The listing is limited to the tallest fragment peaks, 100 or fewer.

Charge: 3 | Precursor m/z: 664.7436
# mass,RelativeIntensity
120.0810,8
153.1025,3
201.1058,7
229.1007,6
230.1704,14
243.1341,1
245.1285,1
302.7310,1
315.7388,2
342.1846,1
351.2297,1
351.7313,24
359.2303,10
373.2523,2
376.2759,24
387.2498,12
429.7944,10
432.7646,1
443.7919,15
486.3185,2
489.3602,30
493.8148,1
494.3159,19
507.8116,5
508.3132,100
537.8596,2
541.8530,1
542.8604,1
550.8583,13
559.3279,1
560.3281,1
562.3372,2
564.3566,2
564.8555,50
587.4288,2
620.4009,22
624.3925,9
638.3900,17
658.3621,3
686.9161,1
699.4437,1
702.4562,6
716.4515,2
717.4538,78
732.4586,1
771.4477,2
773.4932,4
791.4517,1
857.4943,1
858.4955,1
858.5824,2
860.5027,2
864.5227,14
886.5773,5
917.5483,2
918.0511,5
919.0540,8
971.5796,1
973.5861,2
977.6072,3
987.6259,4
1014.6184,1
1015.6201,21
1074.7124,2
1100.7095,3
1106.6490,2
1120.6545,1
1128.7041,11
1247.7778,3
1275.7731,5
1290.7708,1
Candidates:
- (+229.16)-K(+229.16)DALELFPMLK(+229.16)	0.99
Molecular formula: C85[13C]12H161N16[15N]3O22S
Precursor error: -0.4 ppm
Backbone bonds with an ion: 10 of 10
Protein: Glycerol-3-phosphate dehydrogenase (Gpo1, Q7K569)
Measured neutral mass: 1991.209 Da
Order not shown by the fragments: none
Ion assignments:
F immonium	120.08
PM-CO internal	201.11
PM internal	229.10
whole tag	230.17
LE internal	243.13
FP internal	245.13
PML internal	342.18
b2 2+	351.73
y4 2+	359.23
y1	376.28
b3 2+	387.25
y5 2+	432.76
b4 2+	443.79
y2	489.36
b5 2+	508.31
b6 2+	564.86
b1	587.43
y3	620.40
b7 2+	638.39
b8 2+	686.92
y4-H2O	699.44
b2	702.46
y4	717.45
b3	773.49
a4	858.58
y5	864.52
b4	886.58
y6	977.61
a5	987.63
b5	1015.62
a6	1100.71
y7	1106.65
b6	1128.70
a7	1247.78
b7	1275.77
y9	1290.77

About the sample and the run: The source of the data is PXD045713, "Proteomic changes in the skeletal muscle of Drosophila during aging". Taxonomy: Drosophila melanogaster. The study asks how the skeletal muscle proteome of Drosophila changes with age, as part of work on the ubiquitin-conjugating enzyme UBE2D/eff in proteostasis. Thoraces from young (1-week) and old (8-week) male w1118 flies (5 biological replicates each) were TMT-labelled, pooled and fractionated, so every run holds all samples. Sample details: run type: fraction series; strain: w1118; material: thorax (skeletal muscle), male; mixed conditions: age 1 week and 8 weeks; fraction: 12. Proteins were cut into peptides with trypsin. Tandem mass spectra were obtained on Orbitrap Fusion by means of HCD fragmentation.